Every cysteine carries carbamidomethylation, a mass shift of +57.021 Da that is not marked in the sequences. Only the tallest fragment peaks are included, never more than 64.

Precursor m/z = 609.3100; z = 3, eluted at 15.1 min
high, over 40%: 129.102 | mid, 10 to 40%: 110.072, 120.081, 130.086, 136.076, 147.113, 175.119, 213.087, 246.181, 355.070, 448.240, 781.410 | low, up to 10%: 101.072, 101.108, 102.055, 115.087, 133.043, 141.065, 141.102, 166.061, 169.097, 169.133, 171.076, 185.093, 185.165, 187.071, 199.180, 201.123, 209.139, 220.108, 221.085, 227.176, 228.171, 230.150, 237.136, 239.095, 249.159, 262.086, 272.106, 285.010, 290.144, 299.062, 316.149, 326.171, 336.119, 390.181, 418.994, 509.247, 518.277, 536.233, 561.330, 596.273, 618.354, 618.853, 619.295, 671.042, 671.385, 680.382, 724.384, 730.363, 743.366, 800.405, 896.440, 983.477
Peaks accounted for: 147.11 -> y1 +K, 246.18 -> y2 +V, 448.24 -> y4 +SD, 561.33 -> y5 +I, 724.38 -> y6 +Y, 781.41 -> y7 +G, 896.44 -> y8 +N[Deamidated], 983.48 -> y9 +S, 390.18 -> b3 +KCT, 518.28 -> b4 +K, 730.36 -> b6 +PD, 129.10 -> y1-H2O, 130.09 -> y1-NH3, 228.17 -> y2-H2O, 272.11 -> b2-NH3, 101.11 -> a1, 316.15 -> internal-DLS, 326.17 -> internal-PDL, 336.12 -> internal-N[Deamidated]GY, 133.04 -> immonium C(cam), 136.08 -> immonium Y
Likeliest peptide: KCTKPDLSN[Deamidated]GYISDVK, 70% / KCTKPDLSNGYISDVK isolated at M+1, 15%
Measured neutral mass: 1824.908 Da

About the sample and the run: The sample was obtained from Homo sapiens. Proteolytic enzyme: trypsin. The experiment used HCD for fragmentation.